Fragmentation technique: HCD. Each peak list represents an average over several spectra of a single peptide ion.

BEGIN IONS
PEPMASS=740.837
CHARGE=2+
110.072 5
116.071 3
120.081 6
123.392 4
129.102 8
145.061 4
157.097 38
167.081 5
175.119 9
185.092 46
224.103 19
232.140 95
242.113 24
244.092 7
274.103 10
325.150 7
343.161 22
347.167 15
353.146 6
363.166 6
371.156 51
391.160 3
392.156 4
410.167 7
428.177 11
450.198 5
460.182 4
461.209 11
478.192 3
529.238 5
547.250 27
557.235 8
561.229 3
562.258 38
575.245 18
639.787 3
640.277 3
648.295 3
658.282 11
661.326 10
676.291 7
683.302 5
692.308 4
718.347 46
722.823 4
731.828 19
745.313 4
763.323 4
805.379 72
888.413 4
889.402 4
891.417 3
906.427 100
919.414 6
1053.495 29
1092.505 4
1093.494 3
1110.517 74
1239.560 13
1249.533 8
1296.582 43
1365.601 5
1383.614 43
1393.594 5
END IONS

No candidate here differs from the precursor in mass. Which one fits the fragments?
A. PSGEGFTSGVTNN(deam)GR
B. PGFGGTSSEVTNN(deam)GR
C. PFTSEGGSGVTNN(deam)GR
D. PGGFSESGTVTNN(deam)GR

A - PSGEGFTSGVTNN(deam)GR. Counting the matched b and y ions gives 24 for A, 10 for B, 14 for C and 12 for D.

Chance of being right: 0.99
Annotation: 120.081 imm. F | 145.061 SG internal | 157.097 a2+ | 167.081 b2-H2O+ | 175.119 y1+ | 185.092 b2+ | 224.103 b3-H2O+ | 232.140 y2+ | 242.113 b3+ | 244.092 GEG internal | 274.103 SGE internal | 343.161 a4+ | 347.167 y3+ | 353.146 b4-H2O+ | 371.156 b4+ | 391.160 GEGF internal | 410.167 b5-H2O+ | 428.177 b5+ | 461.209 y4+ | 547.250 y11-NH3++ | 557.235 b6-H2O+ | 562.258 y5+ | 575.245 b6+ | 639.787 y13-H2O++ | 640.277 y13-NH3++ | 648.295 a7+ | 658.282 b7-H2O+ | 661.326 y6+ | 676.291 b7+ | 683.302 y14-H2O++ | 692.308 y14++ | 718.347 y7+ | 731.828 prec-H2O++ | 745.313 b8-H2O+ | 763.323 b8+ | 805.379 y8+ | 888.413 y9-H2O+ | 889.402 y9-NH3+ | 891.417 a10+ | 906.427 y9+ | 919.414 b10+ | 1053.495 y10+ | 1092.505 y11-H2O+ | 1093.494 y11-NH3+ | 1110.517 y11+ | 1239.560 y12+ | 1249.533 b13+ | 1296.582 y13+ | 1365.601 y14-H2O+ | 1383.614 y14+